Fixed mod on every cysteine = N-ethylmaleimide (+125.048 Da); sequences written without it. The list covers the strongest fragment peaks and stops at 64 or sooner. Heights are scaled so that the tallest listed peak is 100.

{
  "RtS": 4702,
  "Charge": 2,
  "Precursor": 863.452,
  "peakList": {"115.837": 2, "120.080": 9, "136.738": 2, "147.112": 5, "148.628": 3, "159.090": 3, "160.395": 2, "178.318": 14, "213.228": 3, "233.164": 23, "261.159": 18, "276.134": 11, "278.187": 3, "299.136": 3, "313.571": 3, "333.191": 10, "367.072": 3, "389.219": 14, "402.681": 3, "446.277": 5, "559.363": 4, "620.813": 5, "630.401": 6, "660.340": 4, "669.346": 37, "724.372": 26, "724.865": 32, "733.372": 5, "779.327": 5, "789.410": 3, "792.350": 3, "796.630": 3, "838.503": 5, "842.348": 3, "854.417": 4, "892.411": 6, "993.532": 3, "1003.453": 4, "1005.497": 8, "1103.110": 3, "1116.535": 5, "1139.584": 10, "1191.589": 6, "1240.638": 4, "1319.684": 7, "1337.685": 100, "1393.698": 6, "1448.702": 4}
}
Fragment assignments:
* 120.080 = immonium F
* 147.112 = y1
* 159.090 = immonium W
* 233.164 = a2
* 261.159 = b2
* 276.134 = int. FQ
* 333.191 = y2
* 389.219 = b3
* 446.277 = y3
* 559.363 = y4
* 620.813 = y11++
* 630.401 = y5
* 660.340 = y12-H2O++
* 669.346 = y12++
* 724.372 = y13-H2O++
* 724.865 = y13-NH3++
* 733.372 = y13++
* 838.503 = y7
* 1139.584 = y10
* 1240.638 = y11
* 1319.684 = y12-H2O
* 1337.685 = y12
* 1393.698 = b13
* 1448.702 = y13-NH3
Match: LFQPTGEDAHALLWK, confident
Theoretical neutral mass: 1724.8886 Da | Intensity explained: 79% | Cleavages seen: 10 of 14 | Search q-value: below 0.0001 | Precursor neutral mass: 1724.889 Da | Peptide ends: one end was not made by the enzyme | Residues the ladder does not order: L1-F2, G6-D8, A9-H10

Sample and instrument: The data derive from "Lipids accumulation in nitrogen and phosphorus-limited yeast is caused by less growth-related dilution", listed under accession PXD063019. The study's record names Yarrowia lipolytica and Rhodotorula toruloides. Experimental condition: strain: IFO0880; material: cells; method: label-free data-dependent acquisition, Orbitrap Fusion Lumos. Cleavage enzyme: trypsin. The fragments were produced by HCD.